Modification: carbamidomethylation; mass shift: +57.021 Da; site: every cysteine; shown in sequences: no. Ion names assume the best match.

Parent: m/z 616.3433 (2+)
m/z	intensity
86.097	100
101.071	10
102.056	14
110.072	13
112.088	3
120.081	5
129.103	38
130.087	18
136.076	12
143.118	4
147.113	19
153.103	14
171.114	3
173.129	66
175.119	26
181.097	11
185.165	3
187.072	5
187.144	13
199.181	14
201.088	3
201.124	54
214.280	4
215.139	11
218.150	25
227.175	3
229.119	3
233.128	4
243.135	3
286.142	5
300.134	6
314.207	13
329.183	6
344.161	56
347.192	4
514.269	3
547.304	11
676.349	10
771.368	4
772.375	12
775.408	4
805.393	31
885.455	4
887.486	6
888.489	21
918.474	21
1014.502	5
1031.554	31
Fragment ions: 175.119: y1 | 547.304: y4 | 676.349: y5 | 805.393: y6 | 918.474: y7 | 1031.554: y8 | 201.124: b2 | 314.207: b3 | 173.129: a2 | 199.181: internal LI-CO | 215.139: internal IQ[Deamidated]-CO | 227.175: internal LI | 243.135: internal IQ[Deamidated] | 86.097: L/I immonium | 101.071: Q immonium | 102.056: E immonium | 112.088: R-NH3 immonium
Best hit: TVLIQ[Deamidated]EMIQR (prob. 0.99)
Elemental formula: C53H94N14O17S
Residues the ladder does not order: T1-V2, M7-Q9

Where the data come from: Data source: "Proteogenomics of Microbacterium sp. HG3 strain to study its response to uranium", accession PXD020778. In terms of species, the sample is from Microbacterium sp. Conditions of this sample: strain: HG3. Protein digestion was performed with trypsin. Acquisition was done on Q Exactive HF.